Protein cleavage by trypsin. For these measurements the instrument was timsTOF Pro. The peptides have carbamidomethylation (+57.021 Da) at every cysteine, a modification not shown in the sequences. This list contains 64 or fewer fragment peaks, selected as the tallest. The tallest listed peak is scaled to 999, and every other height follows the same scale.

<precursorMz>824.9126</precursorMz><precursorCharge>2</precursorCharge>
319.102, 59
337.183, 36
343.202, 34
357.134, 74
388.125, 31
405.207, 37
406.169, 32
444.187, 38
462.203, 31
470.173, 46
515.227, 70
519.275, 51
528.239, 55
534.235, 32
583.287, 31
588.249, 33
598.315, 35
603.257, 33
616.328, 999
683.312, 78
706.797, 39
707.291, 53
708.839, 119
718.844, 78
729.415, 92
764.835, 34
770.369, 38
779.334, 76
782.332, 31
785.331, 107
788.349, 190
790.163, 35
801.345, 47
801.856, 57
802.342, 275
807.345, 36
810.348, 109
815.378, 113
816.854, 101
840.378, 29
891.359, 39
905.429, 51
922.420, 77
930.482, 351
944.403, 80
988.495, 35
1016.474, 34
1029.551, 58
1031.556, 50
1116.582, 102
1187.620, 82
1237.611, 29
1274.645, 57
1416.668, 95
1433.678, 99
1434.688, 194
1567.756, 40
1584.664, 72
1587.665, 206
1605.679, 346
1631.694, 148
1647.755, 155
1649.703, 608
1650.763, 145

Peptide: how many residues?
The peptide has 16 residues.

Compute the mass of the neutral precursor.
Applying (m/z − 1.00728) × 2 yields 1647.811 Da.

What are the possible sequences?
TICSASVNSLPGSIDK (0.99)

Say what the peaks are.
616.328 y6
930.482 y9
1434.688 y14
708.839 y14-18^2
1116.582 y11
1416.668 y14-18
729.415 y7
1187.620 y12
515.227 b5-18
1029.551 y10
1274.645 y13
519.275 y5
444.187 b4-18
598.315 y6-18
1016.474 b10-17
462.203 b4

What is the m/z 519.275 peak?
Ion: y5. m/z: 519.275. Corresponds to the last 5 residues (GSIDK), charge 1+.

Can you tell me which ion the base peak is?
What appears at m/z 616.328 is y6, namely the last 6 residues (PGSIDK), charge 1+.

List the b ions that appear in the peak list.
b4.